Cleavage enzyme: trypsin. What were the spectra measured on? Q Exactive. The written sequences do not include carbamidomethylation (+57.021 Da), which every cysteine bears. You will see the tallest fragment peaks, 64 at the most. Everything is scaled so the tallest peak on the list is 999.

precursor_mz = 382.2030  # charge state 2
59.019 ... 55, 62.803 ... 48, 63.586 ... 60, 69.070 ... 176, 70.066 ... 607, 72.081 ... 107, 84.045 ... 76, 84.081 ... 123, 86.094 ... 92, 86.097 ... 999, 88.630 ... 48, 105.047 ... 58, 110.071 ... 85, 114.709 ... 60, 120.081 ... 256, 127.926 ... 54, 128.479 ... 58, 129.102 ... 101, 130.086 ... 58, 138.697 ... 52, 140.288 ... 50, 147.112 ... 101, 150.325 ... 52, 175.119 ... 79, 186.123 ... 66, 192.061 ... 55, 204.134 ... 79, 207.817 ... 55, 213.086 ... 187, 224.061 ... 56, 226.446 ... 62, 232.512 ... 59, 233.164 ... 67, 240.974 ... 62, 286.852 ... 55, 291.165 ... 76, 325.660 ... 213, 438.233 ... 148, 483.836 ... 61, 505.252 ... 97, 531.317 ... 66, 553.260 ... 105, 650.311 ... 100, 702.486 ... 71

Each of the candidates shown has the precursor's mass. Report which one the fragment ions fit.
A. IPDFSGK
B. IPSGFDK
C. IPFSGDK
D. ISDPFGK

A
Matched b and y ions by option: 7 for A, 4 for B, 4 for C and 4 for D.

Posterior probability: 99%
Marked peaks: 86.097 = Imm-L/I, 70.066 = Imm-P, 120.081 = Imm-F, 325.660 = y6(2+), 213.086 = int. PD, 438.233 = y4, 84.081 = Imm-K-NH3, 553.260 = y5, 147.112 = y1, 129.102 = y1-H2O, 650.311 = y6, 204.134 = y2, 291.165 = y3, 186.123 = y2-H2O, 130.086 = y1-NH3